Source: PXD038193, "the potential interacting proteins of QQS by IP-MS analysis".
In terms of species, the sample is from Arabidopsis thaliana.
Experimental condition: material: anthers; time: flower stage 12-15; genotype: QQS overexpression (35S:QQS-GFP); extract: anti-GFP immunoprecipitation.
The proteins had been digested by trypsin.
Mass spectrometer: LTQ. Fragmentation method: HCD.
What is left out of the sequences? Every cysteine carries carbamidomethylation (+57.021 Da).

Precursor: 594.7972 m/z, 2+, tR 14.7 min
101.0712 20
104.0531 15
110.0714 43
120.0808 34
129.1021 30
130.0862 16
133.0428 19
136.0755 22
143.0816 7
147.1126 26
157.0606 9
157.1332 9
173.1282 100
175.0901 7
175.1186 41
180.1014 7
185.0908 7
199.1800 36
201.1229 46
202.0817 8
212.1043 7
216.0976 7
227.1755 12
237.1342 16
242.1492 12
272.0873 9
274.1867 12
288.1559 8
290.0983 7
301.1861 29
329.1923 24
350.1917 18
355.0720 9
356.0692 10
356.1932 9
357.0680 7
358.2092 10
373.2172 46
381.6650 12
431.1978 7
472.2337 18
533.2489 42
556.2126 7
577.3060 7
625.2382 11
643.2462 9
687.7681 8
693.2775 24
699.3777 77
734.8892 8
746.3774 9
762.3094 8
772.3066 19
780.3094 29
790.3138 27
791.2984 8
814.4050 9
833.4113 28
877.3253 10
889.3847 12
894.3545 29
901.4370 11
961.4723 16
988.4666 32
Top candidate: SLSSDPAQEVR
Probability correct: 99%
PTMs: none
Formula: C48H81N15O20
Monoisotopic mass: 1187.5782 Da
Explained intensity: 32%
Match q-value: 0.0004
Measured neutral mass: 1187.580 Da
Residues whose order the peaks leave open: S1-L2, P6-E9
Explained peaks: 101.07 [Q immonium] | 173.13 [a2+] | 175.12 [y1+] | 201.12 [b2+] | 272.09 [internal-SSD-H2O] | 274.19 [y2+] | 288.16 [b3+] | 290.10 [internal-SSD] | 350.19 [y6++] | 699.38 [y6+] | 814.41 [y7+] | 901.44 [y8+] | 988.47 [y9+]
Looks chimeric with: MAEHSSFVNSCCPTR [z=3] - 373.22 [y3+] | 533.25 [y4+] | 643.25 [b6+] | 693.28 [y5+] | 780.31 [y6+] | 790.31 [b7+] | 889.38 [b8+] | 894.35 [y7+]